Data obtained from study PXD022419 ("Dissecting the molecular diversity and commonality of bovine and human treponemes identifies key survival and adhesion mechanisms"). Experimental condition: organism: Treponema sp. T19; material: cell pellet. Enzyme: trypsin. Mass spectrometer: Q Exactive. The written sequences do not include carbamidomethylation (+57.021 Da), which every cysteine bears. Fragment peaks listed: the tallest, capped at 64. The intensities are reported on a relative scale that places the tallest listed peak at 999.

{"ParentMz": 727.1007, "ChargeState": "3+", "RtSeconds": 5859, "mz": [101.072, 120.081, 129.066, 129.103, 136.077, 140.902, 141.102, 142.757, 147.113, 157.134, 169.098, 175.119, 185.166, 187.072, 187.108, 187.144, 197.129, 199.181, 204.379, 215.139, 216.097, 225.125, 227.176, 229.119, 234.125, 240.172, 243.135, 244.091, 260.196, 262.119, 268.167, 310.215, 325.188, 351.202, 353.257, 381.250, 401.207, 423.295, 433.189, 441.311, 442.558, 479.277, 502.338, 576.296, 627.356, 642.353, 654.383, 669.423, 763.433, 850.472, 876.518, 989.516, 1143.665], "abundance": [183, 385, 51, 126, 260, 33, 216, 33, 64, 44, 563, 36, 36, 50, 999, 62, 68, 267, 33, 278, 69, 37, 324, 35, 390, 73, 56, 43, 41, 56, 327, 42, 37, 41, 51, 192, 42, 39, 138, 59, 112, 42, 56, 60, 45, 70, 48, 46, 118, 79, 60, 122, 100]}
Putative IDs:
* LLITLDAQPAPAVILENFIK [0.90]
Modified residues: none; Formula: C103H171N23O28; Theoretical neutral mass: 2178.2664 Da; Mass error: +6.4 ppm; Matched intensity: 34%; Cleavages seen: 8 of 19; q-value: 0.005; From protein: Adenylate kinase (adk, A0AA87NPV4); Precursor neutral mass: 2178.280 Da; Order taken from the database: I3-T4, L5-D6, A7-A10, P11-V13, L15-F18
Fragment annotation:
120.08: imm(F)
268.17: internal-PAV
227.18: b2
199.18: a2
381.25: internal-PAVI
101.07: imm(Q)
129.10: y1-H2O
763.43: y6
1143.67: y10
147.11: y1
876.52: y7
441.31: b4
669.42: b6
260.20: y2
423.30: b4-H2O